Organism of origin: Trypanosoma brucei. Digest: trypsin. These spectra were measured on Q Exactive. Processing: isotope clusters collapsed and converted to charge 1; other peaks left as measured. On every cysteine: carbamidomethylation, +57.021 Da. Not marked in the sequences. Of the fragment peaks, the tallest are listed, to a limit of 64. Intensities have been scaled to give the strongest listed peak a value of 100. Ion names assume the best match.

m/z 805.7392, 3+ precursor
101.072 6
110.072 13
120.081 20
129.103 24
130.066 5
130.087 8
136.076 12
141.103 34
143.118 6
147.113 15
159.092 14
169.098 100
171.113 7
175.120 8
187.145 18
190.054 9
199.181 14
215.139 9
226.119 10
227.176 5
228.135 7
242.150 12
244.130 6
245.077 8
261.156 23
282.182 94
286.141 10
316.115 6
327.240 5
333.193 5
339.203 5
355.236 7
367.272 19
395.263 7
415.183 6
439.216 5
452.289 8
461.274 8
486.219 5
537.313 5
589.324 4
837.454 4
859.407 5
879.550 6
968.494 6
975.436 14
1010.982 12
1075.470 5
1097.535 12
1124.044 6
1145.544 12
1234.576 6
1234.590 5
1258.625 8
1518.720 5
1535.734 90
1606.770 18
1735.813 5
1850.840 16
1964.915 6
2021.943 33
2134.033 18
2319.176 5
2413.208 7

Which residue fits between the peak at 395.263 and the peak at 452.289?
With a residue mass of 57.021, glycine (G) matches the gap of 57.026.

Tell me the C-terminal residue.
Residue: lysine (K).

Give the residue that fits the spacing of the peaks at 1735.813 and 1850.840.
The residue mass of aspartate (D) is 115.027, which matches the gap of 115.027.

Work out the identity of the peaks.
y1 +K = 147.113; y2 +N = 261.156; y4 +SI = 461.274; y7 +TFQ = 837.454; y8 +M = 968.494; y9 +E = 1097.535; y10 +H = 1234.590; y13 +PGF = 1535.734; y14 +A = 1606.770; y15 +E = 1735.813; y16 +D = 1850.840; y18++ +GL = 1010.982; y19 +I = 2134.033; b2 +PA = 169.098; b3 +L = 282.182; b4 +I = 395.263; b5 +G = 452.289; y1-H2O = 129.103; y1-NH3 = 130.087; y2-NH3 = 244.130; y13-NH3 = 1518.720; y15-H2O++ = 859.407; a2 = 141.103; a4 = 367.272; internal-IG-CO = 143.118; internal-IG = 171.113; internal-LI-CO = 199.181; internal-APG = 226.119; internal-LI = 227.176; internal-IN = 228.135; internal-DE = 245.077; internal-GLD = 286.141; internal-DEA = 316.115; internal-ALIG = 355.236; internal-GLDE = 415.183; immonium Q = 101.072; immonium H = 110.072; immonium F = 120.081

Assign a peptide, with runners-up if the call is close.
PALIGLDEAPGFHEMTFQSINK
How sure: 99%
Runners-up: none found

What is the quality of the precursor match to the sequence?
The theoretical value, m/z 805.7386, yields a relative error of +0.7 ppm.